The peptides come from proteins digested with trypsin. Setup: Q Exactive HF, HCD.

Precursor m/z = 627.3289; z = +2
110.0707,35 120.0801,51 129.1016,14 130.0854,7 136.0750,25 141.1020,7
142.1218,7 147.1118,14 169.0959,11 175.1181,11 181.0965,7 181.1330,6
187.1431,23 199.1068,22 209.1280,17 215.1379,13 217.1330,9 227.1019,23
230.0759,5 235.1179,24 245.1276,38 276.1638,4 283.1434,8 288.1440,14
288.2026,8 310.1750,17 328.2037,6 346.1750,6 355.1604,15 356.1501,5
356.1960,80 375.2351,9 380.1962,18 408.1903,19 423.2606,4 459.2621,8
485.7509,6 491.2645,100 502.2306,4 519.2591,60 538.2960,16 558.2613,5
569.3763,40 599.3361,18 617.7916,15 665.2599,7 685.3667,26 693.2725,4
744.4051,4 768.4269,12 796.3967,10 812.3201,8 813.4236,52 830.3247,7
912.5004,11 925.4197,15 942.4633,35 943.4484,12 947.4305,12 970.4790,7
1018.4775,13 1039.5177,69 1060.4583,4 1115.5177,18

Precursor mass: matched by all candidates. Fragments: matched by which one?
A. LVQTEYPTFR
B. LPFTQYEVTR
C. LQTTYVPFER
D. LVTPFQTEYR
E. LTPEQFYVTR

Answer: E
Looking at matched b and y ions, we get 1 for A, 4 for B, 1 for C, 1 for D and 9 for E.

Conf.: 99%
Assignments:
ion	m/z
immonium F	120.0801
immonium Y	136.0750
y1+	175.1181
a2+	187.1431
b2+	215.1379
y2+	276.1638
internal PEQ	355.1604
y3+	375.2351
internal PEQF	502.2306
y4+	538.2960
y5+	685.3667
y6-NH3+	796.3967
y6+	813.4236
y7+	942.4633
y8+	1039.5177